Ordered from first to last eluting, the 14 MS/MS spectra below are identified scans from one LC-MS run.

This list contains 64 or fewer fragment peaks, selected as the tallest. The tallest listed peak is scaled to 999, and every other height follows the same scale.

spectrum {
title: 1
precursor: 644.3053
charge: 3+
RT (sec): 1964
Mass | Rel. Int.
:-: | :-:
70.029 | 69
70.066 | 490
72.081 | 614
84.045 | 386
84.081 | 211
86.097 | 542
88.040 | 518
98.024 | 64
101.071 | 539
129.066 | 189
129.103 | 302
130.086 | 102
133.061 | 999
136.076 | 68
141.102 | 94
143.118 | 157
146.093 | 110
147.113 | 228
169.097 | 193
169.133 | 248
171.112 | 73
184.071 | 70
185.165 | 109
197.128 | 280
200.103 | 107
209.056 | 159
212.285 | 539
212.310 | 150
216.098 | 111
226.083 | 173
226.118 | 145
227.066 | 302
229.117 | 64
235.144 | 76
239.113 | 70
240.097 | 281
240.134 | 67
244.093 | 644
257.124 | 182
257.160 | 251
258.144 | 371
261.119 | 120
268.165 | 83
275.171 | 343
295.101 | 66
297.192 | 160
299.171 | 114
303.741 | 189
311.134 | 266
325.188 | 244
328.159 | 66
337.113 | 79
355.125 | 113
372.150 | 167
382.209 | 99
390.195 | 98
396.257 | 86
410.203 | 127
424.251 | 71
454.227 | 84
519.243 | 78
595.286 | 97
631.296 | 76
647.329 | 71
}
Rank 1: DQQQAVIDEQEKEDQK
Est. probability: 99%
Interpreted peaks:
b2 244.093
imm(V) 72.081
imm(L/I) 86.097
imm(Q) 101.071
a1 88.040
imm(E-18) 84.045
y2-17 258.144
y2 275.171
b2-17 227.066
y1-18 129.103
y2-18 257.160
y1 147.113
imm(K-17) 84.081
b2-18 226.083
b3 372.150
int QAV 299.171
b3-17 355.125
a2 216.098
y1-17 130.086
y3 390.195
y4 519.243
y10^2 631.296
y5 647.329
int QQA 328.159

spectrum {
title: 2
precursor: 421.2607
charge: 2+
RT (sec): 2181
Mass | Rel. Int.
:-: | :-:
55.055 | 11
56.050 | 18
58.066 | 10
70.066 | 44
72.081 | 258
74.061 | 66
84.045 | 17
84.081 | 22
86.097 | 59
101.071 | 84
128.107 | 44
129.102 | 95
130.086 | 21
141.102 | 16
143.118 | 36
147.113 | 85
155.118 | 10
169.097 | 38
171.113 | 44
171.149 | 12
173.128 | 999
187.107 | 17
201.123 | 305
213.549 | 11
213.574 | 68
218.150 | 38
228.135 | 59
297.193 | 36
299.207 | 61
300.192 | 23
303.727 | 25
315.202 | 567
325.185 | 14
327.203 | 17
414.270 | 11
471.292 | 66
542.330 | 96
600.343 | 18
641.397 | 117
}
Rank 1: TVVAGVPAK
Est. probability: 99%
Interpreted peaks:
a2 173.128
y3 315.202
b2 201.123
imm(V) 72.081
y7 641.397
y6 542.330
y1-18 129.102
y1 147.113
y5 471.292
a1 74.061
int VAG 228.135
imm(P) 70.066
int VA 171.113
y2 218.150
int PA 169.097
int VA-28 143.118
y3-18 297.193
b3 300.192
imm(K-17) 84.081
y1-17 130.086
int VVAG 327.203
int PA-28 141.102
int AGVP 325.185
y4 414.270

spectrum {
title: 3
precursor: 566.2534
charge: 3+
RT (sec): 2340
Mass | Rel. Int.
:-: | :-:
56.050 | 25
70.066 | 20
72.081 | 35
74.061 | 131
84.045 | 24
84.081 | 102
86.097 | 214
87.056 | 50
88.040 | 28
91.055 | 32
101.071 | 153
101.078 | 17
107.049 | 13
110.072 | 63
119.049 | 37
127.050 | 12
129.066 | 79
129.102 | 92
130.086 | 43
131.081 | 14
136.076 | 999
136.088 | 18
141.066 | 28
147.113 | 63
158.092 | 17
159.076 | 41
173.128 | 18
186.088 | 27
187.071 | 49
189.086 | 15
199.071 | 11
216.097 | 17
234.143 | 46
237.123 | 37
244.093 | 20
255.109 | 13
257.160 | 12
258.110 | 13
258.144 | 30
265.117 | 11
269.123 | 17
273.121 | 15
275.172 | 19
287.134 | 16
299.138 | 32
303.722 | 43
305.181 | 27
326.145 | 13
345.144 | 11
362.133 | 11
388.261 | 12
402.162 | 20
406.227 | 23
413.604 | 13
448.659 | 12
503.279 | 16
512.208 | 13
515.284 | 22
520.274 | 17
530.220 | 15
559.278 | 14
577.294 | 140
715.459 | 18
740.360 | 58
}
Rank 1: GAGTQDYTYYGNTASK
Est. probability: 99%
Interpreted peaks:
imm(Y) 136.076
a2 101.071
y6 577.294
y1^2 74.061
imm(K-17) 84.081
y1-18 129.102
b2 129.066
y1 147.113
y7 740.360
imm(N) 87.056
y2 234.143
y1-17 130.086
int GT 159.076
int YT-28 237.123
int GT-18 141.066
imm(D) 88.040
y3 305.181
b3 186.088
imm(Q-17) 84.045
y4 406.227
int GTQD 402.162
int QD 244.093
b4-18 269.123
a3 158.092
y5 520.274
int NT 216.097
b4 287.134
b6 530.220
int GNT 273.121
y6-18 559.278
int GT-28 131.081
int GNT-18 255.109
b6-18 512.208
int YT 265.117

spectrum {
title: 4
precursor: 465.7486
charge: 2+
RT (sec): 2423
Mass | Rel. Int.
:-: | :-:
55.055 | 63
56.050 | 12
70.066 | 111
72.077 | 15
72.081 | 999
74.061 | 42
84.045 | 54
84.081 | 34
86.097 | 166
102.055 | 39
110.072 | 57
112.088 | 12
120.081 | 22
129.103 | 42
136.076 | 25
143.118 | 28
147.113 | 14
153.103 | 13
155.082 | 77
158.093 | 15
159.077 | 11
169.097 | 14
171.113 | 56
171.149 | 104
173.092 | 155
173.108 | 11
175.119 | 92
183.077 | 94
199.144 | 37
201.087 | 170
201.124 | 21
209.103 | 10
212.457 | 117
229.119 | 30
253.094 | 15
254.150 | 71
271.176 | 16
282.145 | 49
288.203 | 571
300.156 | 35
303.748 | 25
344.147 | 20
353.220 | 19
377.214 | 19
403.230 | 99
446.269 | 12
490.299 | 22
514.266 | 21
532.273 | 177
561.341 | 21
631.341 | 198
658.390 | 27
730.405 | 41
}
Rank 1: EAVVEDIR
Est. probability: 99%
Interpreted peaks:
imm(V) 72.081
y2 288.203
y5 631.341
y4 532.273
b2 201.087
imm(L/I) 86.097
a2 173.092
int VV-28 171.149
y3 403.230
b2-18 183.077
y1 175.119
int AV 171.113
imm(E-18) 84.045
b3-18 282.145
y6 730.405
a1 102.055
int VV 199.144
b3 300.156
int VE 229.119
int AV-28 143.118
y4-18 514.266
int VE-28 201.124
int VED 344.147
y2-17 271.176
y1-17 158.093
imm(R-17) 112.088

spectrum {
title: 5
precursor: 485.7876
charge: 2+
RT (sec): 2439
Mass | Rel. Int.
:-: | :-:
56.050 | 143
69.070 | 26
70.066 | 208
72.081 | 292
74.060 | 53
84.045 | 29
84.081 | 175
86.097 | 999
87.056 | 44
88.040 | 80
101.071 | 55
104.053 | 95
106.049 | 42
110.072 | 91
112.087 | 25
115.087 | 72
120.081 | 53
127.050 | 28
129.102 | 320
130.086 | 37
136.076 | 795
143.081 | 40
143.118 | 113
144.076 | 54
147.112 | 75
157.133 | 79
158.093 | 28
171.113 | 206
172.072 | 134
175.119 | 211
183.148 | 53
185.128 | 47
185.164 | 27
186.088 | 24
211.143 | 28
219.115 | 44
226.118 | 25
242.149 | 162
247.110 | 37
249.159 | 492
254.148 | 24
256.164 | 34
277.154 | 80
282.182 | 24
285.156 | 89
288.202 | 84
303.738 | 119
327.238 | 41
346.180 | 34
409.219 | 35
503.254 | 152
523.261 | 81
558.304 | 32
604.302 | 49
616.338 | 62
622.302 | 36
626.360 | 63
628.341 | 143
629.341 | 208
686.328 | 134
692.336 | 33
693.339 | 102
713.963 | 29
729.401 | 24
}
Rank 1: VAALIGGANGK
Est. probability: 99%
Interpreted peaks:
imm(L/I) 86.097
y1-18 129.102
imm(V) 72.081
b2 171.113
imm(K-17) 84.081
b3 242.149
y6 503.254
a2 143.118
y1 147.112
y7 616.338
imm(N) 87.056
y1-17 130.086
int AAL 256.164
int GGA 186.088
Probable second peptide in the scan: NGLYNAYR/2 at m/z 485.74, with b2 172.072, y1 175.119, b3 285.156, y3 409.219, y4 523.261, y5 686.328

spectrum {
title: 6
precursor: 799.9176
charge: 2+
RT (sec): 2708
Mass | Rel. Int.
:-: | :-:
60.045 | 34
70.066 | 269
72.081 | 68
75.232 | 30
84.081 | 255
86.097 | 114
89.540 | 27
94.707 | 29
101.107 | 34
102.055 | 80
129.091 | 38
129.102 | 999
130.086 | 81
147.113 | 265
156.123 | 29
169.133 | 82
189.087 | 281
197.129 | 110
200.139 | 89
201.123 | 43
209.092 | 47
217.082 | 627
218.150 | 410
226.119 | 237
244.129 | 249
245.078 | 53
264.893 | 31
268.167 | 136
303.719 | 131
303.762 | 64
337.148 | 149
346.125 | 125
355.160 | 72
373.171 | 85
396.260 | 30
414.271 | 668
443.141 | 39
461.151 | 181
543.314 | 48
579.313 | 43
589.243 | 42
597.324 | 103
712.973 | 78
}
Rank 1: SEEDKPGLSLEPVAK
Est. probability: 99%
Interpreted peaks:
y1-18 129.102
y4 414.271
b2 217.082
y2 218.150
a2 189.087
imm(P) 70.066
y1 147.113
imm(K-17) 84.081
int DK 244.129
b4 461.151
int PGL 268.167
b3 346.125
imm(L/I) 86.097
int PV 197.129
int PGLSLE 597.324
y2-18 200.139
int EDK 373.171
int PV-28 169.133
y1-17 130.086
imm(E) 102.055
int EDK-18 355.160
imm(V) 72.081
int ED 245.078
y5 543.314
y2-17 201.123
b5 589.243
b4-18 443.141
a1 60.045
imm(K) 101.107
y4-18 396.260

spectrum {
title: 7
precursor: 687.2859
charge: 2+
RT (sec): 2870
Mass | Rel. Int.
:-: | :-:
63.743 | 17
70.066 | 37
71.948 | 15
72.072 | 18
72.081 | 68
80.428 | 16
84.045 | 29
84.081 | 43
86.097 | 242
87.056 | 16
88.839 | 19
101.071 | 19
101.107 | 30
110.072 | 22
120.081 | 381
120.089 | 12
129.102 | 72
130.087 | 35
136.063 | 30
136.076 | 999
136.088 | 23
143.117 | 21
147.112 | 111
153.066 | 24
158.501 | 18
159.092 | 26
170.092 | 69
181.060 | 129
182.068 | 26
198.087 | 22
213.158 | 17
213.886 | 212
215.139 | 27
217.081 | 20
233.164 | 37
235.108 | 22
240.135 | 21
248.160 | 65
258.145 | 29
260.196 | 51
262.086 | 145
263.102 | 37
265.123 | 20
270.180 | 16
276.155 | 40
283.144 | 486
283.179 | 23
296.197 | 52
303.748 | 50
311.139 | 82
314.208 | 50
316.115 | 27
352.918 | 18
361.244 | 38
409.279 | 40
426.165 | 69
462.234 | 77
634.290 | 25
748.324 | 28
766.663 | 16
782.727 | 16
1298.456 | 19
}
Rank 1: YFDEANGDWEK
Est. probability: 99%
Interpreted peaks:
imm(Y) 136.076
a2 283.144
imm(F) 120.081
y1 147.112
b2 311.139
y3 462.234
y1-18 129.102
b3 426.165
imm(K-17) 84.081
y2 276.155
int FD 263.102
y1-17 130.087
imm(K) 101.107
imm(E-18) 84.045
y2-18 258.145
y6 748.324
int DEA 316.115
imm(W) 159.092
int FD-28 235.108
imm(N) 87.056

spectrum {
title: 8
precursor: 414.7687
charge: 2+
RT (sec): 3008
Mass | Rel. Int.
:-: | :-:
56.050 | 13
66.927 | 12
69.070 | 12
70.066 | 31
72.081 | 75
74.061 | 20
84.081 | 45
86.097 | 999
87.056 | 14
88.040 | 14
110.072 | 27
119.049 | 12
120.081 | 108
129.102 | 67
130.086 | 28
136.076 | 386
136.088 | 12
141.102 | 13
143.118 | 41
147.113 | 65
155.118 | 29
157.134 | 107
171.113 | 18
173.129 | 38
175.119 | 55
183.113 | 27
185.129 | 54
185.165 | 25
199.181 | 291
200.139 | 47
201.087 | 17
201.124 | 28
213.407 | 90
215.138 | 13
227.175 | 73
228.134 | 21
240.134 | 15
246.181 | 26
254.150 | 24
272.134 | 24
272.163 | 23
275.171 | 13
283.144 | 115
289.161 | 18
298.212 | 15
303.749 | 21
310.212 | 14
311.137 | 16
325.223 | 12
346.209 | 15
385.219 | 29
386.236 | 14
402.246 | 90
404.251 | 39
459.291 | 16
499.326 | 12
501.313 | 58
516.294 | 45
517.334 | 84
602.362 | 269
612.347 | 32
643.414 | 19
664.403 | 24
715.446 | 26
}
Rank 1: LLTVLNR
Est. probability: 99%
Interpreted peaks:
imm(L/I) 86.097
a2 199.181
y5 602.362
y3 402.246
imm(V) 72.081
b2 227.175
y4 501.313
y1 175.119
int LN-28 200.139
int TV-28 173.129
y3-17 385.219
int TV 201.124
int TV-18 183.113
y6 715.446
y2-17 272.134
int LN 228.134
imm(T) 74.061
y2 289.161
b3-18 310.212
imm(N) 87.056
int LT 215.138

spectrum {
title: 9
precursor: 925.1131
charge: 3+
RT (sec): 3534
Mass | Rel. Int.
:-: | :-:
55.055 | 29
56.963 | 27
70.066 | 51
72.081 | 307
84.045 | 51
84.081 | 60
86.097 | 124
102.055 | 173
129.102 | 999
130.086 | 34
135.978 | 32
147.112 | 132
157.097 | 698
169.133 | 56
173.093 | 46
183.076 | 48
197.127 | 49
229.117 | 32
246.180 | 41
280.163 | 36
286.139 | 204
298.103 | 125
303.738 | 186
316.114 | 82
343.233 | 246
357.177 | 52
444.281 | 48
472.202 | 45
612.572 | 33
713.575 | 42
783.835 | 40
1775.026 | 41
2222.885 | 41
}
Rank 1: GVEADSVTISEDYRPDFM[+15.9949]LSTTPVK
Est. probability: 90%
Interpreted peaks:
a2 129.102
b2 157.097
imm(V) 72.081
y3 343.233
b3 286.139
imm(E) 102.055
y1 147.112
int EAD-18 298.103
imm(L/I) 86.097
int EAD 316.114
imm(K-17) 84.081
int PV-28 169.133
b4 357.177
imm(E-18) 84.045
imm(P) 70.066
int PV 197.127
y4 444.281
b5 472.202
y2 246.180
y1-17 130.086
int VE 229.117

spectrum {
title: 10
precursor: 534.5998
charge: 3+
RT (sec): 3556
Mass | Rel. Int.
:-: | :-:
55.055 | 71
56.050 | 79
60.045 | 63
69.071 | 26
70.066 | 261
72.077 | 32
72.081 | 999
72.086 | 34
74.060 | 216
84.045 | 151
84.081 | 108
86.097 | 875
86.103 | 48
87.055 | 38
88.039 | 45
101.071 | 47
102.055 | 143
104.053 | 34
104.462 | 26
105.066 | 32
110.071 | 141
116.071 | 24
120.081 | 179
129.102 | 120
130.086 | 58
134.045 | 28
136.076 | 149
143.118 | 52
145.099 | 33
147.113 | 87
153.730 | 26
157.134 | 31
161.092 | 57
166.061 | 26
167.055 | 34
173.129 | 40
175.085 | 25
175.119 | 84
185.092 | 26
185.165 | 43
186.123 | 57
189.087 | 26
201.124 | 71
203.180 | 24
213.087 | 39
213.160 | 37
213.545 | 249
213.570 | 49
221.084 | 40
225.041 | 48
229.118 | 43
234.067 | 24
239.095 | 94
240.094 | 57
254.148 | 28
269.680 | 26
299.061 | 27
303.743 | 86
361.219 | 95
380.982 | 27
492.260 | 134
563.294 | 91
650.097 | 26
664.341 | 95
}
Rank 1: TSTYSGIVETAMSVR
Est. probability: 90%
Interpreted peaks:
imm(V) 72.081
imm(L/I) 86.097
a1 74.060
imm(E-18) 84.045
imm(Y) 136.076
imm(E) 102.055
y4 492.260
y3 361.219
y6 664.341
y5 563.294
y1 175.119
int VE-28 201.124
imm(S) 60.045
a2 161.092
int IV-28 185.165
int VE 229.118
int IV 213.160
imm(M) 104.053
b2 189.087

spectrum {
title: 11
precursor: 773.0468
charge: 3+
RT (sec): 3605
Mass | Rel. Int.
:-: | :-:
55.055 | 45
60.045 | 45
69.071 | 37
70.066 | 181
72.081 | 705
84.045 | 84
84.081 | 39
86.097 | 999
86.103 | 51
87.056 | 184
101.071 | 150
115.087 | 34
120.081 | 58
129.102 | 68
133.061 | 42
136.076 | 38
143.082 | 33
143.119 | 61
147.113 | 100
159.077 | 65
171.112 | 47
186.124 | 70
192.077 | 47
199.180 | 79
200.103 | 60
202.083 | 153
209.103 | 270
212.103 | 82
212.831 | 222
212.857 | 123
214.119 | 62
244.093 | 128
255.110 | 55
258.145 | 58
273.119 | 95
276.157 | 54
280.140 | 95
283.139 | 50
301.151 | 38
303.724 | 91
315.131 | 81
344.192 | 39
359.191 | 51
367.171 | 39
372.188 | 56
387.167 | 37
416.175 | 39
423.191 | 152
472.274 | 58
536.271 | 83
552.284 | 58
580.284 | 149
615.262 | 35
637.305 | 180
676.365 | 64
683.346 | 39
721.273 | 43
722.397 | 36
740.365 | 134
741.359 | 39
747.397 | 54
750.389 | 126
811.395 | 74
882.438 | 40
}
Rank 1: AHASNVGIASNVDQAAAGFLM[+15.9949]EK
Est. probability: 99%
Interpreted peaks:
imm(L/I) 86.097
imm(V) 72.081
b2 209.103
imm(N) 87.056
b7 637.305
int SN 202.083
y3 423.191
imm(Q) 101.071
b6 580.284
y6 740.365
int DQ 244.093
b8 750.389
y1 147.113
int ASN 273.119
b3 280.140
imm(E-18) 84.045
y4 536.271
int DQA 315.131
y7 811.395
int NV-28 186.124
y1-18 129.102
int AS 159.077
y6-64 676.365
int NV 214.119
int GI-28 143.119
int QA 200.103
y2-18 258.145
imm(F) 120.081
b12-18^2 552.284
y4-64 472.274
int ASNV 372.188
int ASN-18 255.110
y2 276.157
y3-64 359.191
int SNV-18 283.139
int GI 171.112
imm(S) 60.045
y8 882.438
b4 367.171
int SNVD 416.175
y5 683.346
imm(K-17) 84.081
int SNV 301.151
a8 722.397
int AA-28 115.087
int AA 143.082

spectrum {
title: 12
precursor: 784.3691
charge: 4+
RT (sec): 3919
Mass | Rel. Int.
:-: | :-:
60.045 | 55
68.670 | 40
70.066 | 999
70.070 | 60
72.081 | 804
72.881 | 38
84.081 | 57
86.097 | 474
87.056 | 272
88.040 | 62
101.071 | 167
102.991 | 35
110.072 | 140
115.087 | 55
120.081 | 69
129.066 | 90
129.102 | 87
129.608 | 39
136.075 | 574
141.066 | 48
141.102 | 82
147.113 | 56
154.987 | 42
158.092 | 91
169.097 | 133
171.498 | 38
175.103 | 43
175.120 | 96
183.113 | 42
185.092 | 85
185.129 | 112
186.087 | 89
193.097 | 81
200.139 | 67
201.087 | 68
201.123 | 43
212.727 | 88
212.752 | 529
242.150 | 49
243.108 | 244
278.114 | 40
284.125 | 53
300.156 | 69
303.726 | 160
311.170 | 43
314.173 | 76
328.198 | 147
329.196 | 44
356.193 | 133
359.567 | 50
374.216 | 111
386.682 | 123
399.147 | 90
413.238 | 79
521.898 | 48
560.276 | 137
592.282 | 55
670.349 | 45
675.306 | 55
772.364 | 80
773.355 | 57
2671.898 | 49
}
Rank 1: GANILAEVVGYGASSDAYHMTSPAPDGEGAAR
Est. probability: 90%
Interpreted peaks:
imm(P) 70.066
imm(V) 72.081
imm(Y) 136.075
imm(L/I) 86.097
imm(N) 87.056
b3 243.108
a2 101.071
a4 328.198
imm(H) 110.072
y6 560.276
b4 356.193
int PA 169.097
y8^2 386.682
int LA 185.129
y4 374.216
y1 175.120
y1-17 158.092
b2 129.066
int AN 186.087
int SP 185.092
int PA-28 141.102
y8 772.364
int LAEV 413.238
int LAE 314.173
int AEV 300.156
int AE 201.087
imm(D) 88.040
imm(S) 60.045
y7 675.306
int APD 284.125
int GYG 278.114

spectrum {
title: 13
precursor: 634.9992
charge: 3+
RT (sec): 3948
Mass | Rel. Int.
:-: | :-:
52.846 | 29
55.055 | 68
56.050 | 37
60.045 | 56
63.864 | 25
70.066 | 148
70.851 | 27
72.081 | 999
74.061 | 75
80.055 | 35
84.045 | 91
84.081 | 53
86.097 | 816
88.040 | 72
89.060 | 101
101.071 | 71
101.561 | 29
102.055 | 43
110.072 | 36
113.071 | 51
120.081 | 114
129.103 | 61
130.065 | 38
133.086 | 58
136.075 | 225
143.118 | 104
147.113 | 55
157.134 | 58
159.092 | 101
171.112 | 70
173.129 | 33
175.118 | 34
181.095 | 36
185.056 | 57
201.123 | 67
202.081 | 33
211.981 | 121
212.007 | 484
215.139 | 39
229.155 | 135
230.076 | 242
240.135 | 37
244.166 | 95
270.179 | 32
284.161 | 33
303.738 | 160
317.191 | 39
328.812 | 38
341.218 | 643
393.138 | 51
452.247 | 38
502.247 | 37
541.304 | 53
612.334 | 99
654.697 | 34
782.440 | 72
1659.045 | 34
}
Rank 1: DNYTSLASVAVGIAAEPPK
Est. probability: 90%
Interpreted peaks:
imm(V) 72.081
imm(L/I) 86.097
y3 341.218
b2 230.076
imm(Y) 136.075
imm(P) 70.066
y6 612.334
y2 244.166
imm(E-18) 84.045
y1^2 74.061
a1 88.040
y8 782.440
y3^2 171.112
int SL 201.123
y1-18 129.103
imm(S) 60.045
y1 147.113
y5 541.304
imm(K-17) 84.081
b3 393.138
imm(E) 102.055
y4-18 452.247
a2 202.081
int SL-28 173.129
int VAV 270.179

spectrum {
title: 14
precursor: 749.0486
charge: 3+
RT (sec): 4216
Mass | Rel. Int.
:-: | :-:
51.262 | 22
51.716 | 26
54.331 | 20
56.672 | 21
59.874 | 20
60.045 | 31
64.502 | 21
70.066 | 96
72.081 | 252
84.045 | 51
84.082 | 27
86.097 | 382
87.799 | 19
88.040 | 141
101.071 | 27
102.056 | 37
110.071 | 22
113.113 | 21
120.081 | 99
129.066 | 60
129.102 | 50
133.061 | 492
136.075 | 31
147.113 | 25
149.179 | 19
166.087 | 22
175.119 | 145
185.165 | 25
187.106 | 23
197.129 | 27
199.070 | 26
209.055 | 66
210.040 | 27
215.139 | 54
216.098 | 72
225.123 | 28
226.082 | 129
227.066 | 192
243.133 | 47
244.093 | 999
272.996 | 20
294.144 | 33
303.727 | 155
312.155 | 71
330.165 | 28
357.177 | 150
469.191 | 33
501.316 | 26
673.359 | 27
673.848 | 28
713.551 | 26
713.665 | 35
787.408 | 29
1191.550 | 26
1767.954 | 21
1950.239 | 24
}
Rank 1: DQLESVLDTLTDREENVLR
Est. probability: 90%
Interpreted peaks:
b2 244.093
imm(L/I) 86.097
imm(V) 72.081
b2-17 227.066
b3 357.177
y1 175.119
a1 88.040
b2-18 226.082
a2 216.098
int LES-18 312.155
int TL 215.139
imm(E-18) 84.045
int LE 243.133
imm(E) 102.056
b4-17 469.191
imm(S) 60.045
y13^2 787.408
int LES 330.165
int LE-18 225.123
y11^2 673.359
imm(Q) 101.071
int TL-18 197.129
y4 501.316
int SV 187.106

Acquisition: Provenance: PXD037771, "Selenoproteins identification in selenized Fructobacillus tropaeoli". The sample derives from Fructobacillus tropaeoli. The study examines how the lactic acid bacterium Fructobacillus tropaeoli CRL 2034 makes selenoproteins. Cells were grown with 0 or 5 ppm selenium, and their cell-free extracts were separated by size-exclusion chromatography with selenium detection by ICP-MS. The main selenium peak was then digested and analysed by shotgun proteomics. Sample conditions: strain: CRL 2034; material: cell-free extract; medium: MRSf; time: 24 h growth; extract: size-exclusion chromatography selenium peak fraction, trypsin digest. The digestion used trypsin. The instrument was Q Exactive HF, and the fragmentation method was HCD.